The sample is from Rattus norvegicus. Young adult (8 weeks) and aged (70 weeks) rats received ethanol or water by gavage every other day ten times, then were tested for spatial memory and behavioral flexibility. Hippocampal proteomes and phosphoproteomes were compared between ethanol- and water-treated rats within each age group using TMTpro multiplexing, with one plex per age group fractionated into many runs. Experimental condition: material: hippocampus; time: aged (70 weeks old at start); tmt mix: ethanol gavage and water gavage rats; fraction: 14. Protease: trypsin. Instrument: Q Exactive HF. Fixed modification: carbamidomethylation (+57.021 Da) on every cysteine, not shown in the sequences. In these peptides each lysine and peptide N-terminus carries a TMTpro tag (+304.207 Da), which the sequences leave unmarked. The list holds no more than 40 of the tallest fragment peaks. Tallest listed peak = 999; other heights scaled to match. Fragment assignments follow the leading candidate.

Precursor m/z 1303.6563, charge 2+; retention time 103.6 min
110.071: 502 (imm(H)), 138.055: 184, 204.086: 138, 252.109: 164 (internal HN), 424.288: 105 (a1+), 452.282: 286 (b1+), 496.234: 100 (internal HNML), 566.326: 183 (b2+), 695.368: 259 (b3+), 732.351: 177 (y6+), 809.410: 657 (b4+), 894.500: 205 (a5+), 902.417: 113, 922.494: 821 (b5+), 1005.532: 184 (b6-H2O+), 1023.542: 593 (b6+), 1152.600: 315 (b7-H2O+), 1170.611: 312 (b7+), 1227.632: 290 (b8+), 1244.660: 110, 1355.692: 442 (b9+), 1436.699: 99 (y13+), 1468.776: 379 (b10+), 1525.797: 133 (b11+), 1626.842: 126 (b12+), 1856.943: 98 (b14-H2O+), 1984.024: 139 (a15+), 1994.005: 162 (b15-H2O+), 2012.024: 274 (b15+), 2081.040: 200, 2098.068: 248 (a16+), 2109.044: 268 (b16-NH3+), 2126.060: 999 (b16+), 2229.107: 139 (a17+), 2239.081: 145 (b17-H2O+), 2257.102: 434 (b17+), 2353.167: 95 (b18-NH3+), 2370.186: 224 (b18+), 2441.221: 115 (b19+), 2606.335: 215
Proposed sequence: FNENITFGQLGTFTHNMLAF
Est. probability: 99%
Modified residues: only the fixed ones; Elemental formula: C114[13C]7H177N27[15N]2O33S; Calculated mass: 2605.2960 Da; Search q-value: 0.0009; From protein: SBF1/SBF2 domain-containing protein (6430548M08Rikl, A6IZL7); Protein positions: 350-369; Peptide ends: one end was not made by the enzyme; Residues whose order the peaks leave open: F13-T14